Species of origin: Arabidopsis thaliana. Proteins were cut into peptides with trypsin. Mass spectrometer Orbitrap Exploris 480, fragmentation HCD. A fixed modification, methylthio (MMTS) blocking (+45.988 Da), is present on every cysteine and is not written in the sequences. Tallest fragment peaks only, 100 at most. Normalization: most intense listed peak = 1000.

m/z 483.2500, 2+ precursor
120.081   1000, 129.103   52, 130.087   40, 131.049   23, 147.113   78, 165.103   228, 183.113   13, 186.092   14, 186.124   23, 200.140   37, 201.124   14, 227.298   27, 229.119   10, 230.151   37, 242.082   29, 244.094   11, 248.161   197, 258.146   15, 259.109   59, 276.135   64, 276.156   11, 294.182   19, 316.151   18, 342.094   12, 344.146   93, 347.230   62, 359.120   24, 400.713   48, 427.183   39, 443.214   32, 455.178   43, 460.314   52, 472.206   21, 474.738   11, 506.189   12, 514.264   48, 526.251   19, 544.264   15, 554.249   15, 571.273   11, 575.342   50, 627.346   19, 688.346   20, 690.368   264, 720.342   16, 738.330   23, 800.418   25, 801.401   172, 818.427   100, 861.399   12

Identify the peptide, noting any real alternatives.
FQDDLVTK, high

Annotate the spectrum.
120.081 [immonium F]; 690.368 [y6]; 248.161 [y2]; 801.401 [y7-NH3]; 818.427 [y7]; 344.146 [internal-DDL]; 147.113 [y1]; 276.135 [b2]; 347.230 [y3]; 259.109 [b2-NH3]; 460.314 [y4]; 129.103 [y1-H2O]; 575.342 [y5]; 400.713 [y7-H2O²⁺]; 130.087 [y1-NH3]; 230.151 [y2-H2O]; 443.214 [internal-DDLV]; 800.418 [y7-H2O]; 359.120 [internal-QDD]; 472.206 [internal-QDDL]; 201.124 [internal-VT]; 183.113 [internal-VT-H2O]; 506.189 [b4]; 474.738 [precursor-NH3²⁺]; 244.094 [internal-QD]; 229.119 [internal-DL]